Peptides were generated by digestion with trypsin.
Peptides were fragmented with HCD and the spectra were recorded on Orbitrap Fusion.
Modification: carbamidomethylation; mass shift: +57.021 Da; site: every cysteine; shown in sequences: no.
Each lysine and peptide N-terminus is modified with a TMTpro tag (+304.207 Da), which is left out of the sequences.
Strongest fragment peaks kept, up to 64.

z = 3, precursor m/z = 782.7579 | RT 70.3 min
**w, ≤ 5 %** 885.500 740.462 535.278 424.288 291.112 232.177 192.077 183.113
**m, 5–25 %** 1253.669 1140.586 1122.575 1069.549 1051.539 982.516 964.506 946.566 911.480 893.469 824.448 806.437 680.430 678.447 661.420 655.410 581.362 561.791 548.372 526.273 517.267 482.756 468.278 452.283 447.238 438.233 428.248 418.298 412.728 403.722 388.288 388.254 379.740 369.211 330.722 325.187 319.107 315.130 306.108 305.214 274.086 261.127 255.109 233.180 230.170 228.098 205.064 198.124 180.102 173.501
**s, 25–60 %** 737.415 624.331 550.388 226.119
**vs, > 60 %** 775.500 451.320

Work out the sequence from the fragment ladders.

The precursor ion (m/z 782.7579, charge 3+) has a neutral mass of 2345.252 Da.

y series from the C-terminal end, starting value H2O + H+ (19.018):
y1 451.320: +432.302 = K(+304.21)
y2 550.388: +99.068 = V
y3 678.447: +128.059 = Q
y4 775.500: +97.053 = P
y6 946.566: +171.066 = a gap (could be G + N, in either order)
Gap between the last y ion and the whole peptide (MH+): 1399.69 = an unresolved gap

b ladder from the N-terminus, baseline proton = 1.007:
b1 452.283: +451.276 = F with the terminal +304.21
b3 624.331: +172.048 = a gap (could be D + G, in either order)
b4 737.415: +113.084 = L/I
b5 824.448: +87.033 = S
b6 911.480: +87.032 = S
b7 982.516: +71.036 = A
b8 1069.549: +87.033 = S
b9 1140.586: +71.037 = A
b10 1253.669: +113.083 = L/I

Between the cleavages of b 1253.669 and y 946.566, by the precursor mass: 147.03 = M(+15.99)

That gives F[172.048 Da]LSSASALM(ox)[171.066 Da]PQVK; these steps do not settle the rest. I and L are not distinguished.

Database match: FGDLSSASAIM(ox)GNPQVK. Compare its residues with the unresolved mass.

Gap 172.048 -> GD (172.048)
Gap 171.066 -> GN (171.064)
The whole peptide comes to 2345.255 Da, against 2345.252 measured.

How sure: 99%
Identified fragments: y1 at 451.320 | y4 at 775.500 | y2 at 550.388 | b3 at 624.331 | internal-PQ at 226.119 | b4 at 737.415 | b5 at 824.448 | y4++ at 388.254 | whole tag at 305.214 | b9 at 1140.586 | b6-H2O at 893.469 | internal-M(ox)GN at 319.107 | y3 at 678.447 | b8 at 1069.549 | b1 at 452.283 | b9-H2O at 1122.575 | b6 at 911.480 | b7 at 982.516 | b8-H2O at 1051.539 | y4-NH3++ at 379.740 | internal-M(ox)G at 205.064 | b7-H2O at 964.506 | internal-PQV at 325.187 | b10 at 1253.669 | b5-H2O at 806.437 | y3-NH3 at 661.420 | y6 at 946.566 | internal-IM(ox) at 261.127 | internal-PQ-CO at 198.124 | a1 at 424.288